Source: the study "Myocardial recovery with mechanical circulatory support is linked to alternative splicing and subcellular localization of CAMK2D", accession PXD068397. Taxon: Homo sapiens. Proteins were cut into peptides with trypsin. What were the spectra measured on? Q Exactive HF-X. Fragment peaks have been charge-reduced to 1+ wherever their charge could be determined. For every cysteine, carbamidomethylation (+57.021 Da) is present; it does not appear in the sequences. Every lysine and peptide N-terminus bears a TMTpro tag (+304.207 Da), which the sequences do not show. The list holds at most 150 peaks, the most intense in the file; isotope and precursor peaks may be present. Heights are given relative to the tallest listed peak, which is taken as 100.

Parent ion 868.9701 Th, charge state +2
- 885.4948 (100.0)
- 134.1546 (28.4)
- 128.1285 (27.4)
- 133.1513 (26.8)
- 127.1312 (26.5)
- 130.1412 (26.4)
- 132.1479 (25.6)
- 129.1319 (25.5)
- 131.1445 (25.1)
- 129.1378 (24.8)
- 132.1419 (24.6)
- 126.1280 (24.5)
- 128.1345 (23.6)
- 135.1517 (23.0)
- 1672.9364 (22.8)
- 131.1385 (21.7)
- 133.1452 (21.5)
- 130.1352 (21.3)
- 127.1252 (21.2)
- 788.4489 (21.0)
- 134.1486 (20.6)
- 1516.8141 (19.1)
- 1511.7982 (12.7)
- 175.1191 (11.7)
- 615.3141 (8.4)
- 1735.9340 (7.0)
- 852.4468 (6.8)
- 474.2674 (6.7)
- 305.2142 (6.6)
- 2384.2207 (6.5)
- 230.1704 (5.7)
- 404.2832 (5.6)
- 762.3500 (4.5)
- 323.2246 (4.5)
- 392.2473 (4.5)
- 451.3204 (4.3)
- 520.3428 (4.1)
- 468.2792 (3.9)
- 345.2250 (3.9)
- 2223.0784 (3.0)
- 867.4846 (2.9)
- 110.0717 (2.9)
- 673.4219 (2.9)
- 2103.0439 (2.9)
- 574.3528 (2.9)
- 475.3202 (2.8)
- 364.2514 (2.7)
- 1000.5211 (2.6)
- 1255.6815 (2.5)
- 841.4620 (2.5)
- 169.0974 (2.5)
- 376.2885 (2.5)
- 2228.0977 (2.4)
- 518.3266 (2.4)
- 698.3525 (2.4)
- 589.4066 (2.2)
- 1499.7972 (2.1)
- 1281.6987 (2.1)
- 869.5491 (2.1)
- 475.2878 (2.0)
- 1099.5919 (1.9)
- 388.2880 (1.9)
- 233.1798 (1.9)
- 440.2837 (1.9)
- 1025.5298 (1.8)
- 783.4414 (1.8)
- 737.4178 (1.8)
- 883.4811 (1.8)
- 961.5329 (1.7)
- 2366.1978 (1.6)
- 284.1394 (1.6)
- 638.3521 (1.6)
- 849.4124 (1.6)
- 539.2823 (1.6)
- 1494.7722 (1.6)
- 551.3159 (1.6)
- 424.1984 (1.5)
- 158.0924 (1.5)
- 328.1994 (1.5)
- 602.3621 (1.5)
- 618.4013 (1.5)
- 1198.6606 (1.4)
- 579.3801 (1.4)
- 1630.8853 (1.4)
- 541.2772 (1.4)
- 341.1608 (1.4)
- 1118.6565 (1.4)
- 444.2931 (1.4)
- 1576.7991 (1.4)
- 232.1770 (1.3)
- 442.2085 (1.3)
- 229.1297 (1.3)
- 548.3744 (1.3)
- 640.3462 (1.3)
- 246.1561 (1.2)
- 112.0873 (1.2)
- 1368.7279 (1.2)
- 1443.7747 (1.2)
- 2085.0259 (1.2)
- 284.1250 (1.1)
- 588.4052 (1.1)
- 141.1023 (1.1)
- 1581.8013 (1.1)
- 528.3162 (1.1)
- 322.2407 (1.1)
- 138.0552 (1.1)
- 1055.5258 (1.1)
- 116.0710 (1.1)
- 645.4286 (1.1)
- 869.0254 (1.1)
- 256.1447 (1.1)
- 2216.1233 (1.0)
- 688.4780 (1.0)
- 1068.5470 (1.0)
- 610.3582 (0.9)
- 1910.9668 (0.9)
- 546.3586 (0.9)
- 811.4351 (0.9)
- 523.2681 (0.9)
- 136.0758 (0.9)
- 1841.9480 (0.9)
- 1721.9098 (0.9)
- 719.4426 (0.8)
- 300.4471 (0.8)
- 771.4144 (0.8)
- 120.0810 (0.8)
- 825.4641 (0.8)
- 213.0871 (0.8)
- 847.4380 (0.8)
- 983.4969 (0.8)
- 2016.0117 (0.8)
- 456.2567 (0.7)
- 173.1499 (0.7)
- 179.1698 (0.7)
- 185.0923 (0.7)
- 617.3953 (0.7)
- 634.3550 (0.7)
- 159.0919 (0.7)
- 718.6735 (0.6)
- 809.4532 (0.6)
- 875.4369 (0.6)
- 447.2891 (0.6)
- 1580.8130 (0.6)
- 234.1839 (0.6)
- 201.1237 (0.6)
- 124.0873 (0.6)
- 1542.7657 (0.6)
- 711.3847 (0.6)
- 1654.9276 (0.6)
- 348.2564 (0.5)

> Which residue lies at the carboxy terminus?
Arginine, i.e. R.

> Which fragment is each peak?
  175.1191 y1 +R
  246.1561 y2 +A
  345.2250 y3 +V
  444.2931 y4 +V
  602.3621 y6 +GT
  788.4489 y7 +W
  885.4948 y8 +P
  1000.5211 y9 +D
  1099.5919 y10 +V
  1198.6606 y11 +V
  392.2473 b1 +S
  539.2823 b2 +M[Oxidation]
  638.3521 b3 +V
  737.4178 b4 +V
  852.4468 b5 +D
  158.0924 y1-NH3
  229.1297 y2-NH3
  328.1994 y3-NH3
  528.3162 y5-NH3
  771.4144 y7-NH3
  983.4969 y9-NH3
  1281.6987 y12-CH4SO
  475.2878 b2-CH4SO
  574.3528 b3-CH4SO
  673.4219 b4-CH4SO
  364.2514 a1
  610.3582 a3
  185.0923 int DP-CO
  201.1237 int TV
  213.0871 int DP
  256.1447 int PW-CO
  284.1394 int PW
  341.1608 int PWG
  442.2085 int PWGT
  541.2772 int PWGTV
  640.3462 int PWGTVV
  112.0873 imm(R-NH3)
  159.0919 imm(W)
  305.2142 cleaved tag
  126.1280 tag reporter
  127.1252 tag reporter
  127.1312 tag reporter
  128.1285 tag reporter
  128.1345 tag reporter
  129.1319 tag reporter
  129.1378 tag reporter
  130.1352 tag reporter
  130.1412 tag reporter
  131.1385 tag reporter
  131.1445 tag reporter
  132.1419 tag reporter
  132.1479 tag reporter
  133.1452 tag reporter
  133.1513 tag reporter
  134.1486 tag reporter
  134.1546 tag reporter
  135.1517 tag reporter

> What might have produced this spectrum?
SM[Oxidation]VVDPWGTVVAR - 99%

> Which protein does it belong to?
Deaminated glutathione amidase (NIT1, Q86X76), residues 272 to 284.